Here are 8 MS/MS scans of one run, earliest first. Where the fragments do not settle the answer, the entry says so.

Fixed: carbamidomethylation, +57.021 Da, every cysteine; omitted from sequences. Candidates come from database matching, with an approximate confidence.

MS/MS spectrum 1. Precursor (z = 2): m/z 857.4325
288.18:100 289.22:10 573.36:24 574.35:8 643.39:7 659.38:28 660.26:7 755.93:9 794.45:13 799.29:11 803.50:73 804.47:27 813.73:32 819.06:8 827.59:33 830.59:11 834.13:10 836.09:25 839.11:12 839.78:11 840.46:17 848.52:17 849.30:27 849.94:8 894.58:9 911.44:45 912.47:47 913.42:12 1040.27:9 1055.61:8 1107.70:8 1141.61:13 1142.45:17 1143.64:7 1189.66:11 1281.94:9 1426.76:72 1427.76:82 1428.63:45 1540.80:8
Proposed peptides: {"RYLPEHDTEGLDLR": "90%"}
Formula: C74H116N22O25 | Calculated monoisotopic mass: 1712.8482 Da | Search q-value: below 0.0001 | Residues the ladder does not order: R1-E5, H6-D7, T8-E9, G10-D12, L13-R14
Fragment matches:
288.18: y2
573.36: y5
574.35: y5 13C
659.38: b5
660.26: b5 13C
803.50: y7
804.47: y7 13C
848.52: precursor-H2O^2
911.44: b7
1055.61: y9
1141.61: b9
1426.76: b12
1540.80: y13-NH3

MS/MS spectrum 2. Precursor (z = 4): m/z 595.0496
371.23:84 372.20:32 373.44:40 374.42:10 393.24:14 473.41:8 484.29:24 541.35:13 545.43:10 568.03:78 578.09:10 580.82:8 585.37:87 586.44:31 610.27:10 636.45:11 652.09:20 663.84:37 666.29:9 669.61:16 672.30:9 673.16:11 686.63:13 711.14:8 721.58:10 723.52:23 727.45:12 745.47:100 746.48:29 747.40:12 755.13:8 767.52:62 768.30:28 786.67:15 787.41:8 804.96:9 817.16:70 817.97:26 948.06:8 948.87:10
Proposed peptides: {"AALSQHGYHADGPDLVCTLPVR": "90%"}
Formula: C103H161N31O32S | Calculated monoisotopic mass: 2376.1645 Da | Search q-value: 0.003 | Residues the ladder does not order: A1-Q5, H6-D14, P20-R22
Fragment matches:
371.23: y3
373.44: y6^2
484.29: y4
585.37: y5
586.44: y5 13C
636.45: y17^3
711.14: b14^2
727.45: y6-H2O
745.47: y6
746.48: y6 13C
767.52: b15^2
817.16: b16^2

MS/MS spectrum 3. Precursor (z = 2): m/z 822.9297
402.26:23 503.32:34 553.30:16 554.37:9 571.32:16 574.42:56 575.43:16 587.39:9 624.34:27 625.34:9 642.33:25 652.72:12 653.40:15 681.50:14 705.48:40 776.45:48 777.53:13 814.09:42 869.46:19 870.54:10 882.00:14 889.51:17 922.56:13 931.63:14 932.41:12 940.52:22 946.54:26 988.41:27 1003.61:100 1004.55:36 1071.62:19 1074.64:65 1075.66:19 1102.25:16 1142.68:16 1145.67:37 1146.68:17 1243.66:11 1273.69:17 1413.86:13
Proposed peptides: {"ATGAAQAAGGLAMATGLGR": "99%"}
Formula: C67H117N23O23S | Calculated monoisotopic mass: 1643.8413 Da | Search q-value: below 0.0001 | Residues the ladder does not order: A1-A5, G16-L17, G18-R19
Fragment matches:
402.26: y4
503.32: y5
553.30: b7-H2O
571.32: b7
574.42: y6
575.43: y6 13C
624.34: b8-H2O
642.33: b8
705.48: y7
776.45: y8
777.53: y8 13C
814.09: precursor-H2O^2
869.46: b11
870.54: b11 13C
889.51: y9
922.56: b12-H2O
940.52: b12
946.54: y10
1003.61: y11
1004.55: y11 13C
1071.62: b13
1074.64: y12
1075.66: y12 13C
1142.68: b14
1145.67: y13
1146.68: y13 13C
1243.66: b15
1273.69: y14
1413.86: b17

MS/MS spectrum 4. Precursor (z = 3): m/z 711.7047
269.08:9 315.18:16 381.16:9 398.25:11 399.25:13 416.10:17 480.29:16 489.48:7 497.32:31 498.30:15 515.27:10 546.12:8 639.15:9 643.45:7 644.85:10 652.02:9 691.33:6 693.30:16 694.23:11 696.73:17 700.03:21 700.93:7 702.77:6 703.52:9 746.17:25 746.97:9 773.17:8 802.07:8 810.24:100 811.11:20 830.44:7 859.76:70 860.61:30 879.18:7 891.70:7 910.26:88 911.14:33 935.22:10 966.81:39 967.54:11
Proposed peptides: {"SNLTVQVNYDLLSPNKGDR": "90%"}
Formula: C91H149N27O32 | Calculated monoisotopic mass: 2132.0862 Da | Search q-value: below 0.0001 | Residues the ladder does not order: S1-N2, N8-R19
Fragment matches:
315.18: b3
398.25: b4-H2O
399.25: b4-NH3
416.10: b4
497.32: b5-H2O
515.27: b5
643.45: b6
644.85: y17^3
696.73: y12^2
746.17: y13^2
773.17: b14^2 or y7
810.24: y14^2
859.76: y15^2
910.26: y16^2
966.81: y17^2

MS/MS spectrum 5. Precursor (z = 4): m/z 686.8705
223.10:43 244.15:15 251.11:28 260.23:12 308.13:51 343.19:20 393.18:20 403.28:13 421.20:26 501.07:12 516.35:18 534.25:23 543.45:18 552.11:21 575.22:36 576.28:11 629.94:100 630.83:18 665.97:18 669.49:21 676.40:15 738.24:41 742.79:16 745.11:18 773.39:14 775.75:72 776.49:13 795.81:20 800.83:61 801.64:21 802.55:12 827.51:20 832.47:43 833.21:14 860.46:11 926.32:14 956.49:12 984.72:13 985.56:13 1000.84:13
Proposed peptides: {"SYGLLDQNTYTFLVKPTANKTEIK": "90%"}
Formula: C125H198N30O39 | Calculated monoisotopic mass: 2743.4432 Da | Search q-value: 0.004 | Residues the ladder does not order: S1-Y2, D6-Q7, N8-Y10, F12-E22, I23-K24
Fragment matches:
223.10: a2
251.11: b2
260.23: y2
308.13: b3
403.28: b4-H2O
421.20: b4
516.35: b5-H2O
534.25: b5
745.11: y13^2
775.75: y20^3
795.81: y14^2
832.47: y22^3
984.72: y17^2

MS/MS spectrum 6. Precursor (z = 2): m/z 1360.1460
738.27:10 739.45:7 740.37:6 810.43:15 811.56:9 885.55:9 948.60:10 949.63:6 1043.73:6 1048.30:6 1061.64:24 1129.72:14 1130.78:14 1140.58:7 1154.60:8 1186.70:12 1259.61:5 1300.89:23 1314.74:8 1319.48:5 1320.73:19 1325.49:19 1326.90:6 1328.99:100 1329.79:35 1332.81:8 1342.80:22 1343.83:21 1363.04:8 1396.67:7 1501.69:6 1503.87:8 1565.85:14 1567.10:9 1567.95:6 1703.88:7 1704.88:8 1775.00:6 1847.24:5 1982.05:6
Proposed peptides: {"VLNDEFGIEHGIM(ox)TTVHAYTGDQR": "60%"}
Fragment matches:
810.43: y7
811.56: y7 13C
1129.72: y10-H2O
1154.60: b10
1565.85: y14

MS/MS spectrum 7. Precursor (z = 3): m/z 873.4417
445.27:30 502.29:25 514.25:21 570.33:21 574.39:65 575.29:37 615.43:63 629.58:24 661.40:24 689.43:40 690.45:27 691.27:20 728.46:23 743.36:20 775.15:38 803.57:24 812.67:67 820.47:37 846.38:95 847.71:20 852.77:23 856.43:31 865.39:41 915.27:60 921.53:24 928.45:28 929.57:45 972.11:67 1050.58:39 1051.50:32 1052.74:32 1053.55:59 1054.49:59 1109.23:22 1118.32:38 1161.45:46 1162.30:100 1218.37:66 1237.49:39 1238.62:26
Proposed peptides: {"AILSEYNHPLVTMVETMDEAARK": "99%"}
Formula: C113H184N30O37S2 | Calculated monoisotopic mass: 2617.2880 Da | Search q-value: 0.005 | Residues the ladder does not order: A1-L3, S4-E5, Y6-H8, P9-V14, A20-K23
Fragment matches:
445.27: y4
514.25: b5
574.39: y5
689.43: y6
820.47: y7
846.38: y15^2
921.53: y8
928.45: b8
1050.58: y9
1051.50: y9 13C
1161.45: y20^2

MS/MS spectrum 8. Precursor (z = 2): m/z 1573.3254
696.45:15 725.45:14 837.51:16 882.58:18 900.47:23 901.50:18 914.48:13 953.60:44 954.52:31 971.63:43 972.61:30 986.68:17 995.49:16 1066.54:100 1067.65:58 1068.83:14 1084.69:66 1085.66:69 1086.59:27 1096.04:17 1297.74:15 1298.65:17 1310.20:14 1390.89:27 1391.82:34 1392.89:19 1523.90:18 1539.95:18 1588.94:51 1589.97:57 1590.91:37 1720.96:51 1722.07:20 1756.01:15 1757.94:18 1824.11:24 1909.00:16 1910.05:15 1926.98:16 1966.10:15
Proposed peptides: {"TAVAWGTAAAALPGSTMPTPAQADAIGVSLVHL": "60%"}
Fragment matches:
837.51: y8
882.58: b10-H2O
900.47: b10
953.60: b11-H2O
954.52: b11-H2O 13C
971.63: b11
972.61: b11 13C
1084.69: b12
1297.74: a15
1390.89: y14
1539.95: b17-H2O
1588.94: y16
1589.97: y16 13C
1756.01: b19

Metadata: The analysed material came from Cutibacterium granulosum DSM 20700. Protease: trypsin. The instrument was Orbitrap Fusion Lumos, and the fragmentation method was CID. Expect fragment mass errors of up to 0.5 m/z.